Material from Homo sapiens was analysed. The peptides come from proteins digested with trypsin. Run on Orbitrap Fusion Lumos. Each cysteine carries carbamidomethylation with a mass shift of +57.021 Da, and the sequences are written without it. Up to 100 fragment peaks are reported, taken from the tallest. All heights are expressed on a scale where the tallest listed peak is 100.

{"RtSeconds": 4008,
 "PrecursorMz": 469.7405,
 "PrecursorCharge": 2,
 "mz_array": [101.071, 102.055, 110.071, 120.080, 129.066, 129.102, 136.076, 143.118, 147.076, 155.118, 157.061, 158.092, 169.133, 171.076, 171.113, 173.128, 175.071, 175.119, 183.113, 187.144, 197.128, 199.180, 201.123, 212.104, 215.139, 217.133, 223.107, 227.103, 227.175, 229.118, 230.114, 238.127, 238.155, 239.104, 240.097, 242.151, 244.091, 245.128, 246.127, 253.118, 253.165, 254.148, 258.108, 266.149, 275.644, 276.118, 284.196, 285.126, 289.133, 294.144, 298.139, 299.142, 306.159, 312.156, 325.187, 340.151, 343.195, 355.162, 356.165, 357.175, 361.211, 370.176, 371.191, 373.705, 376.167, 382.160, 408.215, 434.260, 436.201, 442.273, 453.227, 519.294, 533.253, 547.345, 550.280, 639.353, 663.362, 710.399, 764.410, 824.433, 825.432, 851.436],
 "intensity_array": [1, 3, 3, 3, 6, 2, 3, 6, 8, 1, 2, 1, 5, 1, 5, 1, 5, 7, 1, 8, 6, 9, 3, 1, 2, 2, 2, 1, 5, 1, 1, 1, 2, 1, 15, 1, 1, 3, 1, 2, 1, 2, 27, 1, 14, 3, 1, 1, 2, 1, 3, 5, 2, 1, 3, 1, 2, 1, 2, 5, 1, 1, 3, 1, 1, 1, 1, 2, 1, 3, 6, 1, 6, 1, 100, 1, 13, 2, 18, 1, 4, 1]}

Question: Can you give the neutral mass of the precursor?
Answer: 937.466 Da, calculated as (m/z − 1.00728) × 2.

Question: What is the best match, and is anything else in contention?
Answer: SSTLPFMR (confidence 0.99)

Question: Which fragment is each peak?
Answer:
y_1 +R: 175.12
y_2 +M: 306.16
y_3 +F: 453.23
y_4 +P: 550.28
y_4++: 275.64
y_5 +L: 663.36
y_6 +T: 764.41
y_7 +S: 851.44
b_2 +SS: 175.07
b_3 +T: 276.12
y_1-NH3: 158.09
y_2-NH3: 289.13
y_3-NH3: 436.20
y_4-NH3: 533.25
y_6-H2O++: 373.71
b_2-H2O: 157.06
b_3-H2O: 258.11
b_4-H2O: 371.19
a_2: 147.08
TL-CO internal: 187.14
TL-H2O internal: 197.13
TL internal: 215.14
PF-CO internal: 217.13
PF internal: 245.13
PFM internal: 376.17
immonium F: 120.08

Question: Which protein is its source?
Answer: Regulator of G-protein signaling 9 (RGS9, O75916), residues 430 to 437.

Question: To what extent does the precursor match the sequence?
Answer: Since the calculated m/z is 469.7418, the error works out to -2.9 ppm.